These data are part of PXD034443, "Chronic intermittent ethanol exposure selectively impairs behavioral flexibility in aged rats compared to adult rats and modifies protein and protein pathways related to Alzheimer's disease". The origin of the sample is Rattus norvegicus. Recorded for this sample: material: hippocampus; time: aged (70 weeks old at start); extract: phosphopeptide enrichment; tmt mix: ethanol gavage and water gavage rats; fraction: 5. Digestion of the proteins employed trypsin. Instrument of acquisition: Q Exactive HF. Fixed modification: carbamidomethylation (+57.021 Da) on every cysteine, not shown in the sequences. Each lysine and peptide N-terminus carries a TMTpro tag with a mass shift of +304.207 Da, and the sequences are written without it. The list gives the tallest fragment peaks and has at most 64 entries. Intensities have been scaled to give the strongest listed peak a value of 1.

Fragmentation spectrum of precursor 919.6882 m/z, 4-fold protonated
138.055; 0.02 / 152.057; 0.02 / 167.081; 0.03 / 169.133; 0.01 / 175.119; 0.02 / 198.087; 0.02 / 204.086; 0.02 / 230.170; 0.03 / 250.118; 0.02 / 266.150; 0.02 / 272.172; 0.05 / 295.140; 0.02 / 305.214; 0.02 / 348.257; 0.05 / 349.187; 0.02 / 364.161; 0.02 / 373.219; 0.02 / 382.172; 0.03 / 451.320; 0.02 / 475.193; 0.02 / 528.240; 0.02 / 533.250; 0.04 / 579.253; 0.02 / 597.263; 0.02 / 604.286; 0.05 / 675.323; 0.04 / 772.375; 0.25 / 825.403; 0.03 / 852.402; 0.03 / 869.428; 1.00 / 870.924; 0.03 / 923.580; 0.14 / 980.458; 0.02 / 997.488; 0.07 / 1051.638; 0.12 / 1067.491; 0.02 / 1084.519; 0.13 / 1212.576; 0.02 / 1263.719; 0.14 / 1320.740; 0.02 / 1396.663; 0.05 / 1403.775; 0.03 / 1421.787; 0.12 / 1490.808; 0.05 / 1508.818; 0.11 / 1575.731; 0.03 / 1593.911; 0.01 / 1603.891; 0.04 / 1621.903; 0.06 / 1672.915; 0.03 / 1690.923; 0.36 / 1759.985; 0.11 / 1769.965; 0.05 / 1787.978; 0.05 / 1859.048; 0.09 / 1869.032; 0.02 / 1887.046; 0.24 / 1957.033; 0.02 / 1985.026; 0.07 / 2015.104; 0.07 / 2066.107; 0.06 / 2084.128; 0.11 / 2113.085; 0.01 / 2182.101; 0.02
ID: AKDQPDGTSLS(ph)PVQS(ph)PSQSQPPAACTPR
Probability correct: 99%
Mods: phosphorylation on S11 and phosphorylation on S15
Formula: C136[13C]14H247N39[15N]4O57P2S
Mass error: -1.7 ppm
Intensity explained: 81%
Bond coverage: 21 of 27
Protein match: Myosin phosphatase Rho-interacting protein (Mprip, Q9ERE6)
Residues: 216-243
Neutral mass: 3674.724 Da
Assignments:
* 175.119 = y(1)
* 266.150 = internal-PPA
* 272.172 = y(2)
* 305.214 = tag ion
* 348.257 = a(1)
* 373.219 = y(3)
* 528.240 = internal-PSQSQ
* 533.250 = y(4)
* 604.286 = y(5)
* 675.323 = y(6)
* 772.375 = y(7)
* 852.402 = y(8)-NH3
* 869.428 = y(8)
* 923.580 = b(3)
* 980.458 = y(9)-NH3
* 997.488 = y(9)
* 1051.638 = b(4)
* 1067.491 = y(10)-NH3
* 1084.519 = y(10)
* 1212.576 = y(11)
* 1263.719 = b(6)
* 1320.740 = b(7)
* 1396.663 = y(13)
* 1403.775 = b(8)-H2O
* 1421.787 = b(8)
* 1490.808 = b(9)-H2O
* 1508.818 = b(9)
* 1593.911 = a(10)
* 1603.891 = b(10)-H2O
* 1621.903 = b(10)
* 1690.923 = b(11)-H3PO4
* 1787.978 = b(12)-H3PO4
* 1887.046 = b(13)-H3PO4
* 1957.033 = a(13)
* 1985.026 = b(13)
* 2015.104 = b(14)-H3PO4
* 2113.085 = b(14)
* 2182.101 = b(15)-H3PO4